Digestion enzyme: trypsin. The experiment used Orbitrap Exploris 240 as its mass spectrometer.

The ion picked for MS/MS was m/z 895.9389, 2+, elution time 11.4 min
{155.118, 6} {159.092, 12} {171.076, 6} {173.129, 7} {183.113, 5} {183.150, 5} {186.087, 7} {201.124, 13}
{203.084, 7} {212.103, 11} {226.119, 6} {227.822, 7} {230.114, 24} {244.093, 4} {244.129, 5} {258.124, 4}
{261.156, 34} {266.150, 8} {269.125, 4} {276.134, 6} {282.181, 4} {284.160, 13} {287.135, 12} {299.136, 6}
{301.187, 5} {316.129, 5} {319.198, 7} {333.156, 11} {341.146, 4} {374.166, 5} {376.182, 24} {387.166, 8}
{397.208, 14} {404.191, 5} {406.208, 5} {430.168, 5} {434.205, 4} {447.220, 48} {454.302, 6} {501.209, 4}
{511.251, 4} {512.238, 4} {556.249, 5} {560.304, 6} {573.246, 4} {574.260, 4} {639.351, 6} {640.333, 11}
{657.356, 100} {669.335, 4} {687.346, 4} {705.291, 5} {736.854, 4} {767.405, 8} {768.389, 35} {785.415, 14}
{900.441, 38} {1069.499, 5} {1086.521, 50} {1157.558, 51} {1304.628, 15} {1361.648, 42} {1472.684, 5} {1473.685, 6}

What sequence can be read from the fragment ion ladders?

At charge 2+, a precursor m/z of 895.9389 gives a neutral mass of 1789.863 Da.

y series, reading in from the C-terminus, initial value water plus a proton (19.018):
y2 261.156: +242.138 = perhaps E + L/I, or K + N (order unknown)
y3 376.182: +115.026 = D
y4 447.220: +71.038 = A
y5 560.304: +113.084 = L/I
y6 657.356: +97.052 = P
y7 785.415: +128.059 = Q
y8 900.441: +115.026 = D
y9 1086.521: +186.080 = W
y10 1157.558: +71.037 = A
y11 1304.628: +147.070 = F
y12 1361.648: +57.020 = G
Mass difference, last y ion to MH+: 429.22 = residues not identified by this step

Putting the steps together: {429.22}GFAWDQPLAD{242.138}. This is not a full sequence. I and L are not distinguished.

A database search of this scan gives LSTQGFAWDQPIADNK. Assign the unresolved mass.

Gap 429.22 -> LSTQ (429.222)
Gap 242.138 -> NK (242.138)
The peptide's calculated mass is 1789.864 Da.

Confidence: very high
Labelled peaks: 657.356 is y6, 1157.558 is y10, 1086.521 is y9, 447.220 is y4, 1361.648 is y12, 900.441 is y8, 768.389 is y7-NH3, 261.156 is y2, 230.114 is int. TQ, 376.182 is y3, 1304.628 is y11, 397.208 is int. PIAD, 785.415 is y7, 284.160 is b3-H2O, 201.124 is b2, 159.092 is immonium W, 287.135 is int. TQG, 640.333 is y6-NH3, 212.103 is int. TQ-H2O, 333.156 is int. QGF, 767.405 is y7-H2O, 173.129 is a2, 186.087 is int. QG, 226.119 is int. QP, 560.304 is y5, 1473.685 is y13-NH3 13C, 276.134 is int. GFA, 639.351 is y6-H2O, 183.113 is b2-H2O, 244.129 is y2-NH3, 404.191 is int. QGFA, 1472.684 is y13-NH3, 1069.499 is y9-NH3, 374.166 is int. STQG, 434.205 is int. TQGF, 501.209 is int. AWDQ, 282.181 is int. PIA, 258.124 is int. AW, 341.146 is int. DQP, 687.346 is b7-H2O, 244.093 is int. DQ, 511.251 is int. PIADN, 269.125 is int. TQG-H2O